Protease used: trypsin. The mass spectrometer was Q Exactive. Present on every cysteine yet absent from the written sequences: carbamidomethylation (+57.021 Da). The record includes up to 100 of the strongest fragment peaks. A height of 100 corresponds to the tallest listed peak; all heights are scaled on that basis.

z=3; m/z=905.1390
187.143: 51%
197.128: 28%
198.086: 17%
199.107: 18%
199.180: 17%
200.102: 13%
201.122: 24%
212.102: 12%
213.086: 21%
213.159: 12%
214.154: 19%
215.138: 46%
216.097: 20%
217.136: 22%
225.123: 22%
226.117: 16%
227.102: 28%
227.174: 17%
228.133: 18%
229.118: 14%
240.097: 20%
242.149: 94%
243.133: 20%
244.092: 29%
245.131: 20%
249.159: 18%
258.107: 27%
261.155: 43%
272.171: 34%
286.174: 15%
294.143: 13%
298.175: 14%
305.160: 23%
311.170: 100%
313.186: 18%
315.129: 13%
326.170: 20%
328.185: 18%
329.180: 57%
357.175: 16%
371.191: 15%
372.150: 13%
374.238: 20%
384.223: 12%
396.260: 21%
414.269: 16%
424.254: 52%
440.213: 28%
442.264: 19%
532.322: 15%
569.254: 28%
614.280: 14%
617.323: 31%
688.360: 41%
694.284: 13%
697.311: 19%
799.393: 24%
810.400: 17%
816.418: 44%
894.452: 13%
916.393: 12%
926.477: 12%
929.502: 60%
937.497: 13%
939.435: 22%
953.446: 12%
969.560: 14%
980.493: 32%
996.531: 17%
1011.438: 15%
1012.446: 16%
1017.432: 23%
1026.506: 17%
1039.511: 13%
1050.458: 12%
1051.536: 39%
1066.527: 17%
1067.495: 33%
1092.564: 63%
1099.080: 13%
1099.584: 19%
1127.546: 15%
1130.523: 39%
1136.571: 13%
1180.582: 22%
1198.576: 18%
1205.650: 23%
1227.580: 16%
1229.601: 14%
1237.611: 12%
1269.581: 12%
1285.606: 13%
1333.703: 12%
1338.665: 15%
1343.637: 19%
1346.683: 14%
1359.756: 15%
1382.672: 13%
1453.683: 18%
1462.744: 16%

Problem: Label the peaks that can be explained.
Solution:
* 261.155 = y2
* 374.238 = y3
* 617.323 = y5
* 688.360 = y6
* 816.418 = y7
* 929.502 = y8
* 1092.564 = y9
* 1205.650 = y10
* 1333.703 = y11
* 1462.744 = y12
* 1136.571 = y19++
* 242.149 = b2
* 329.180 = b3
* 442.264 = b4
* 799.393 = y7-NH3
* 225.123 = b2-NH3
* 311.170 = b3-H2O
* 424.254 = b4-H2O
* 214.154 = a2
* 414.269 = a4
* 298.175 = internal-SIP
* 313.186 = internal-LQA
* 315.129 = internal-ANE
* 326.170 = internal-PEV
* 357.175 = internal-NEI
* 371.191 = internal-EQL
* 372.150 = internal-NEQ
* 440.213 = internal-PEVN
* 569.254 = internal-PEVNE
* 697.311 = internal-PEVNEQ

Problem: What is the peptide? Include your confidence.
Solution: LQSIPEVNEQLEQLYLQANEINK
Probability: 99%
Lower-ranked matches: none in contention